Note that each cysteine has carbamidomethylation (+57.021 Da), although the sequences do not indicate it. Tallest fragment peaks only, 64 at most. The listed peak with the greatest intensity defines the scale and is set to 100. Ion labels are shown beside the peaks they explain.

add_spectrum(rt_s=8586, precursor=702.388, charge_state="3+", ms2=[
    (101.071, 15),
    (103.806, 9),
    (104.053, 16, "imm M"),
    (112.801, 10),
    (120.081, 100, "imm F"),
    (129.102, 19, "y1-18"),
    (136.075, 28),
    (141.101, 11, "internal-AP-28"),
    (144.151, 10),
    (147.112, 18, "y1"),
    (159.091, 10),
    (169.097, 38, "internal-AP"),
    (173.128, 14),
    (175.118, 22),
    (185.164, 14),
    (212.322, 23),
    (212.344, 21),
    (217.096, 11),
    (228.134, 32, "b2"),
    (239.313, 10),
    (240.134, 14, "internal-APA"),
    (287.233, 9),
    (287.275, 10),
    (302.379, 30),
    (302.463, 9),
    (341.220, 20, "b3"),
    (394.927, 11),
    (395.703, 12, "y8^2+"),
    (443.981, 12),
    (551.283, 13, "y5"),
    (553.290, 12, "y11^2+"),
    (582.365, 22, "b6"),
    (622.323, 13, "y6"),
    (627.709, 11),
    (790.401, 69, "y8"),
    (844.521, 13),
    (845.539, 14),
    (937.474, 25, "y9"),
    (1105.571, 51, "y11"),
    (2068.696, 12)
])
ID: INLVAAIFSAPAFPAAVSSMK
Confidence: 0.90
Mods: none | Explained intensity: 60% | Precursor neutral mass: 2104.142 Da | Residues the ladder does not order: I1-N2, V4-A6, I7-A10, P11-A12, P14-A15, V17-M20

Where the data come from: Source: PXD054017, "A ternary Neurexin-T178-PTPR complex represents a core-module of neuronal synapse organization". Species in the dataset: Mus musculus and Rattus norvegicus. The protease used was trypsin. Ions fragmented via HCD.